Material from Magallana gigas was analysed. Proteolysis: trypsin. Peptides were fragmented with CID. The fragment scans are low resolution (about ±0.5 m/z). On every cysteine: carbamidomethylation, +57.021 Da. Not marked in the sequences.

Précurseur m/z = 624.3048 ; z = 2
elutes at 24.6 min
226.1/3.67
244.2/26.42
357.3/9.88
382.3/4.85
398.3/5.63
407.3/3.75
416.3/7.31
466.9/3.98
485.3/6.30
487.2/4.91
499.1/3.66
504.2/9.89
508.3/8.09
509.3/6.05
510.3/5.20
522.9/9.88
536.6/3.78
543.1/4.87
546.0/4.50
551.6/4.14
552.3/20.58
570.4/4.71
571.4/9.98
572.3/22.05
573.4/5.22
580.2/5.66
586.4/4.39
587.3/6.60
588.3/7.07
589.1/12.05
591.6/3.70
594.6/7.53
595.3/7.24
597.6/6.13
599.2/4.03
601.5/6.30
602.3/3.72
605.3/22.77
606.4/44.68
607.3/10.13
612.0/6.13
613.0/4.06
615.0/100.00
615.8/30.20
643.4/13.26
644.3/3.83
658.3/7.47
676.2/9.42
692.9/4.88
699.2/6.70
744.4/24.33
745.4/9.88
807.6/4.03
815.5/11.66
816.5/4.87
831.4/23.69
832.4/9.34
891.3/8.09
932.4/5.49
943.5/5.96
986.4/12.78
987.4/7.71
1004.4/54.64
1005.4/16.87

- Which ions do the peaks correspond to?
  y(2): 244.2
y(3): 357.3
y(4): 485.3
y(5): 572.3
y(6): 643.4
y(7): 744.4
y(8): 815.5
y(9): 943.5
y(10)++: 552.3
b(5): 504.2
b(6): 605.3
b(7): 676.2
b(9): 891.3
b(10): 1004.4
y(2)-H2O: 226.1
b(4)-NH3: 416.3
b(5)-NH3: 487.2
b(6)-NH3: 588.3
b(7)-H2O: 658.3
b(10)-H2O: 986.4
precursor-H2O++: 615.0
y(5) isotope: 573.4
y(6) isotope: 644.3
y(7) isotope: 745.4
y(8) isotope: 816.5
b(10) isotope: 1005.4

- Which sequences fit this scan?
  GSCQATASQIPK
Assignment confidence: confident
Other possibilities: none found

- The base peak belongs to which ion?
  The peak at m/z 615.0 belongs to precursor-H2O++, i.e. the whole peptide after loss of water.

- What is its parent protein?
  Neural-cadherin (CGI_10014372, K1Q7G7), residues 2298 to 2309; it is shared, with other genes numbering 7.

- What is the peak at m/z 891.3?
  For m/z 891.3, the assignment is b(9): the first 9 residues (GSCQATASQ), charge 1+.